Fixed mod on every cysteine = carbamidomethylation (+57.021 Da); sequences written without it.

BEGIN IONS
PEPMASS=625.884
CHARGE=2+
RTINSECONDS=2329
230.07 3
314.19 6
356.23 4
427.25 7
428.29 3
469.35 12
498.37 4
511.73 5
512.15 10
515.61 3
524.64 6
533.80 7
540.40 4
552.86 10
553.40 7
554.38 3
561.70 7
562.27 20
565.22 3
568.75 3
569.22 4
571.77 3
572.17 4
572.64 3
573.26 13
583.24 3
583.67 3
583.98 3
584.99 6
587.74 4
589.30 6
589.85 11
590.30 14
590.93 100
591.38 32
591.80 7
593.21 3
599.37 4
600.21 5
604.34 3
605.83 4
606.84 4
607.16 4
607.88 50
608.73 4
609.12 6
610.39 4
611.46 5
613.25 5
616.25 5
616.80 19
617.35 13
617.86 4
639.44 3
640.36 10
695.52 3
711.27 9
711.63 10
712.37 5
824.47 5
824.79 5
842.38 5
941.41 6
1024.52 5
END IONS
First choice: ALELIASHLRK (99%)
Modified residues: none
Elemental formula: C56H99N17O15
Theoretical neutral mass: 1249.7507 Da
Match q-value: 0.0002
Neutral mass: 1249.753 Da
Order not shown by the fragments: L2-E3, H8-R10
Annotation:
553.40	y4
640.36	y5
711.63	y6
824.47	y7
469.35	y8++
590.30	y10++
314.19	b3
427.25	b4
540.40	b5
611.46	b6
552.86	b10++
616.80	precursor-H2O++
554.38	y4 M+1

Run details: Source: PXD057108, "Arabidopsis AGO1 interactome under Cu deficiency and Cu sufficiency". The sample is from Arabidopsis thaliana. Recorded for this sample: strain: Col-0; material: seedlings; time: 12 days growth; extract: Strep-Tactin affinity purification of TST-AGO1 complexes. The enzyme used for digestion was trypsin. The mass spectrometer used was Orbitrap Fusion, with CID as the fragmentation method. Fragment masses are of low resolution, good to about 0.5 m/z.